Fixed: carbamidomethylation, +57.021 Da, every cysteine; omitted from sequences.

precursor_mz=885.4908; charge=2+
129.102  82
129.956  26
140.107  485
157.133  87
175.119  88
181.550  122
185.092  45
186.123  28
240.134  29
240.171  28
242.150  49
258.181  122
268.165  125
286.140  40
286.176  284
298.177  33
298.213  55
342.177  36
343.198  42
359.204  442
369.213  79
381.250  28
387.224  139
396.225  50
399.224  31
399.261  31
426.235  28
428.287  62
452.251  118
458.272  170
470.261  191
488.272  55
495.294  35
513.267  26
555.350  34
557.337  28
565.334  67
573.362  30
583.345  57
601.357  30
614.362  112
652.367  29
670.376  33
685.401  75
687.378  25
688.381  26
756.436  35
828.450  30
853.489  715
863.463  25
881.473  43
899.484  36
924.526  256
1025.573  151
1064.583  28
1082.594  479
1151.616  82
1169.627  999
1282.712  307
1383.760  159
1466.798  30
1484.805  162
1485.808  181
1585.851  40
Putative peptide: K[+56.0262]TTTLSGTAPAAGVVPSR
Assignment confidence: 90%
Formula: C76H132N22O26 | Theoretical neutral mass: 1768.9683 Da | Error: -0.7 ppm | Explained intensity: 80% | Cleavages seen: 16 of 17 | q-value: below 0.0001 | Protein's organism: Homo sapiens | Precursor neutral mass: 1768.967 Da | Order not fixed by the main ion series: P16-S17
Peak labels:
157.133	a1
175.119	y1
185.092	int(PS)
240.134	int(APA)
258.181	a2
268.165	b2-H2O
286.176	b2
342.177	y3-NH3
359.204	y3
369.213	b3-H2O
387.224	b3
396.225	int(PAAGV)
458.272	y4
470.261	b4-H2O
488.272	b4
495.294	int(PAAGVV)
557.337	y5
573.362	a5
583.345	b5-H2O
601.357	b5
614.362	y6
670.376	b6-H2O
685.401	y7
688.381	b6
756.436	y8
828.450	b8-H2O
853.489	y9
899.484	b9-H2O
924.526	y10
1025.573	y11
1064.583	y12-H2O
1082.594	y12
1151.616	y13-H2O
1169.627	y13
1282.712	y14
1383.760	y15
1466.798	y16-H2O
1484.805	y16
1485.808	y16+i
1585.851	y17

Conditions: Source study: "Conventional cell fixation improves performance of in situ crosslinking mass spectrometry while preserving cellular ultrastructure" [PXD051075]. Species in the dataset: Escherichia coli and Homo sapiens. Experimental condition: strain: A549; material: cells; treatment: no fixation; dose: 1 mM labeling reagent; time: 30 min labeling; medium: Ham's F-12K with 10% FBS. The protease here was trypsin. For these measurements the instrument was Orbitrap Eclipse and fragmentation was done by HCD.